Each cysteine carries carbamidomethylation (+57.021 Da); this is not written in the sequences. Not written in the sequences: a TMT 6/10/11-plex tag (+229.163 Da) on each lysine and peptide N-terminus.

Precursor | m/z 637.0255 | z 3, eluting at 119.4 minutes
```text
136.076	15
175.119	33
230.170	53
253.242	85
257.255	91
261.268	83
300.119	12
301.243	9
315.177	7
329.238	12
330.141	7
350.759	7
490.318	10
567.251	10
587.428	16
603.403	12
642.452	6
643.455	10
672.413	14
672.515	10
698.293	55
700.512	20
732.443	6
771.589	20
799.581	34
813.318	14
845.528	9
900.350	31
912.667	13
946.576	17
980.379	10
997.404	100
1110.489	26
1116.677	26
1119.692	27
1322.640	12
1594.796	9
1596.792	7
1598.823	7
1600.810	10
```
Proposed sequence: KLVIPSDMGYGDR (prob. 0.99)
Formula: C79[13C]8H143N19[15N]2O24S
Calculated mass: 1908.0545 Da
Precursor mass error: +0.1 ppm
Matched intensity: 52%
Bonds covered: 9 of 12
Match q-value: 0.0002
Order taken from the database: G9-D12
Marked peaks: [(136.076, "immonium Y"), (175.119, "y1+"), (230.170, "intact tag"), (300.119, "int(PSD)"), (330.141, "y3-NH3+"), (350.759, "b2++"), (567.251, "y5+"), (587.428, "b1+"), (672.515, "a2+"), (698.293, "y6+"), (700.512, "b2+"), (771.589, "a3+"), (799.581, "b3+"), (813.318, "y7+"), (900.350, "y8+"), (912.667, "b4+"), (980.379, "y9-NH3+"), (997.404, "y9+"), (1110.489, "y10+"), (1322.640, "y12+")]
Another precursor seems to contribute: VTLELGGK/2 at m/z 637.91, with y3+ 490.318, y4+ 603.403, b4+ 672.413, y5+ 732.443, y6+ 845.528, y7+ 946.576

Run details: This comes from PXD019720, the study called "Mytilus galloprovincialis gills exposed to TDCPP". The sample originates from Mytilus galloprovincialis. Sample details: run type: fraction series; material: gills; mixed conditions: control, solvent control (acetone) and TDCPP 10 µg/L at 7 and 28 days; extract: high pH reversed-phase peptide fraction; fraction: fraction 6. Protein digestion was performed with trypsin. Data acquired on LTQ Orbitrap Elite.